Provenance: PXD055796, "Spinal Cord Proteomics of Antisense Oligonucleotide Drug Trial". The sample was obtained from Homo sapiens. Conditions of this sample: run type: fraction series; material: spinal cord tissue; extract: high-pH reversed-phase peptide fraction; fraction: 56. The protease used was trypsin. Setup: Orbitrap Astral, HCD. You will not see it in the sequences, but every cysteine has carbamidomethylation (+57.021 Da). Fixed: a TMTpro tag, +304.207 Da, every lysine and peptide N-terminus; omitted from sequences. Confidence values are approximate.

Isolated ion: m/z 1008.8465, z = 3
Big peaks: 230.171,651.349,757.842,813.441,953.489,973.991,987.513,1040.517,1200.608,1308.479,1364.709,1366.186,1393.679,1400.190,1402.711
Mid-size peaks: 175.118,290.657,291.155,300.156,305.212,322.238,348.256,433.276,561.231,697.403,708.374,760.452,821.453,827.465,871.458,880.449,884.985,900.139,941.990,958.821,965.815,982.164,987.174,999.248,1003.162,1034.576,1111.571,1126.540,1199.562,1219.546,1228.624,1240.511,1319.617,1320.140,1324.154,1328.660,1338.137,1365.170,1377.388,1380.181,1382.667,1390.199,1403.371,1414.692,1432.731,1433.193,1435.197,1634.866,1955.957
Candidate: QM[Oxidation]AYENLNDKDQELGEYLAR [good]
Modifications: oxidation on M2
Molecular formula: C118[13C]14H208N30[15N]4O44S
Theoretical neutral mass: 3023.5155 Da
Precursor error: +0.7 ppm
Backbone bonds with an ion: 8 of 19
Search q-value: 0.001
Protein: Secretogranin-2 (SCG2, P13521)
Protein positions: 491-510
Protein's organism: Homo sapiens
Observed mass: 3023.518 Da
Fragment ions:
ion	m/z
y1	175.118
b1	433.276
b3	651.349
y6	708.374
y11^2	813.441
y7	821.453
b11^2	973.991
p-CH4SO^3	987.513
p-NH3^3	1003.162
b18^2	1390.199